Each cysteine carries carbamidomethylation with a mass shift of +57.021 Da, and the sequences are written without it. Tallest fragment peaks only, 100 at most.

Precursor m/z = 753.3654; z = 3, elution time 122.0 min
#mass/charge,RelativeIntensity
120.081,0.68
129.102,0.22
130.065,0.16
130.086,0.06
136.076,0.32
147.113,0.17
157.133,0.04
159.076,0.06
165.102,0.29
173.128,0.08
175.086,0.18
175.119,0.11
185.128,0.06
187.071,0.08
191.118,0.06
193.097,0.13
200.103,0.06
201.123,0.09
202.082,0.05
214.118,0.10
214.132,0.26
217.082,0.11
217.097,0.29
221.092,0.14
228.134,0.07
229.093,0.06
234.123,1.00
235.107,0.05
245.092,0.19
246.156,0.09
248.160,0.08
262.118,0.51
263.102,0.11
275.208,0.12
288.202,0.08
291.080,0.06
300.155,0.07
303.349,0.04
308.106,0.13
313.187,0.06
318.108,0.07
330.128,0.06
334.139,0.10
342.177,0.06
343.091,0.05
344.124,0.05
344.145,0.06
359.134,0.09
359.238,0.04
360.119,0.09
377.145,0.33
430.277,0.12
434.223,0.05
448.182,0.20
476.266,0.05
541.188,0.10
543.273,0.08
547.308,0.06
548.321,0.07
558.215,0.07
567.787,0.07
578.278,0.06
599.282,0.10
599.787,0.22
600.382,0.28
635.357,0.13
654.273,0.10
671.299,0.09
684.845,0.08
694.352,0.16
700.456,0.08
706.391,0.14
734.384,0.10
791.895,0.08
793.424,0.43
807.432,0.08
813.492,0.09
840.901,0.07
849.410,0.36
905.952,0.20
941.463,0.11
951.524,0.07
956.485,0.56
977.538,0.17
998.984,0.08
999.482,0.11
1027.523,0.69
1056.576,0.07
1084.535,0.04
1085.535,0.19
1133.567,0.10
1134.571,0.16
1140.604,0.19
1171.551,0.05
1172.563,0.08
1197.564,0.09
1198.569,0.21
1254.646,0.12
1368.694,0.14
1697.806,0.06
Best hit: NFDALN[Deamidated]DVNNLAYSASCIKK, very high
Modifications: deamidation on N6
Theoretical neutral mass: 2257.0685 Da
Error: +2.6 ppm
Backbone bonds with an ion: 17 of 19
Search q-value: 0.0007
Precursor neutral mass: 2257.074 Da
Peak labels: 147.113 = y1, 275.208 = y2, 548.321 = y4, 635.357 = y5, 706.391 = y6, 793.424 = y7, 956.485 = y8, 1027.523 = y9, 1140.604 = y10, 1254.646 = y11, 1368.694 = y12, 684.845 = y12++, 734.384 = y13++, 791.895 = y14++, 1697.806 = y15, 849.410 = y15++, 905.952 = y16++, 941.463 = y17++, 998.984 = y18++, 262.118 = b2, 377.145 = b3, 448.182 = b4, 129.102 = y1-H2O, 130.086 = y1-NH3, 840.901 = y15-NH3++, 245.092 = b2-NH3, 359.134 = b3-H2O, 360.119 = b3-NH3, 234.123 = a2, 157.133 = internal AL-CO, 159.076 = internal SA, 185.128 = internal AL, 187.071 = internal DA, 214.118 = internal VN, 228.134 = internal NL, 229.093 = internal NN, 235.107 = internal AY, 263.102 = internal FD, 300.155 = internal DAL, 330.128 = internal N[Deamidated]DV, 334.139 = internal FDA, 342.177 = internal NNL, 344.145 = internal LN[Deamidated]D, 120.081 = immonium F, 136.076 = immonium Y, 999.482 = y18++ M+1

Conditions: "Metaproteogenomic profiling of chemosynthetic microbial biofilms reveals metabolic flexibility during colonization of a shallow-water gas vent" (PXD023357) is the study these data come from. Conditions of this sample: organism: microbial mat metagenome (Epsilon- and Gammaproteobacteria); material: filamentous microbial biofilm; setting: shallow-water marine gas vent, about 3 m depth; extract: total protein, Laemmli buffer and urea, in-gel trypsin digest; method: label-free nanoLC-MS/MS, C18, Q Exactive HF, data-dependent acquisition. Proteolysis: trypsin.